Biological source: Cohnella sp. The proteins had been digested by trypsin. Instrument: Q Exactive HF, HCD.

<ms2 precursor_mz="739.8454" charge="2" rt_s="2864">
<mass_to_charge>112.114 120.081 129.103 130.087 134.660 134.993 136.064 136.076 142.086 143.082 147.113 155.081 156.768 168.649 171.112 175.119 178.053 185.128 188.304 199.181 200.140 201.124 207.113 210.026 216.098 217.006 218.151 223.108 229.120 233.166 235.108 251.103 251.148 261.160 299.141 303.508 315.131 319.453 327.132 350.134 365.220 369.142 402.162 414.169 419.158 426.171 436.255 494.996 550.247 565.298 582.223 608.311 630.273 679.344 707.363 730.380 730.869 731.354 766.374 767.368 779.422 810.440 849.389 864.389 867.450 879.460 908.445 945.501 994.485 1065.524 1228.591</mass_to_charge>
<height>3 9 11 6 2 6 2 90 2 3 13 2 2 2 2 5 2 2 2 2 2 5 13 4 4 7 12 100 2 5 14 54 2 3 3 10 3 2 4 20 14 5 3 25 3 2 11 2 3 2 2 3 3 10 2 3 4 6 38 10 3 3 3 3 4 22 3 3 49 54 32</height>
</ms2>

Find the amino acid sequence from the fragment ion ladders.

For the precursor at m/z 739.8454 in charge state 2+, the neutral mass is 1477.676 Da.

Reading the y ions from the C-terminus, with water plus a proton (19.018) as the start:
y1 147.113: +128.095 = K
y2 218.151: +71.038 = A
y3 365.220: +147.069 = F
y4 436.255: +71.035 = A
y5 565.298: +129.043 = E
y6 679.344: +114.046 = N
y7 766.374: +87.030 = S
y8 879.460: +113.086 = L/I
y9 994.485: +115.025 = D
y10 1065.524: +71.039 = A
y11 1228.591: +163.067 = Y
From the last y ion to the whole peptide (MH+): 250.09 = a gap that may be S + Y (this step gives no order)

b series, read from the N-terminus, starting from a proton (1.007):
b2 251.103: +250.096 = a gap that may be S + Y (this step gives no order)
b3 414.169: +163.066 = Y

Putting the steps together: [250.096]YADLSNEAFAK. This is not a full sequence. Any L could be I.

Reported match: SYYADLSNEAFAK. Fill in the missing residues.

SY weighs 250.095, for the gap of 250.096.
Calculated mass 1477.673 Da; observed 1477.676 Da.

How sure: high, 99%
Peaks accounted for: 223.108 a2, 136.076 imm Y, 1065.524 y10, 251.103 b2, 994.485 y9, 766.374 y7, 1228.591 y11, 414.169 b3, 879.460 y8, 350.134 internal-YAD, 235.108 internal-YA, 365.220 y3, 207.113 internal-YA-28, 147.113 y1, 218.151 y2, 436.255 y4, 129.103 y1-18, 679.344 y6, 120.081 imm F, 130.087 y1-17, 201.124 y2-17, 327.132 internal-YY, 299.141 internal-YY-28, 402.162 internal-SNEA, 315.131 internal-NEA, 565.298 y5, 582.223 b5-18, 229.120 internal-DL, 200.140 y2-18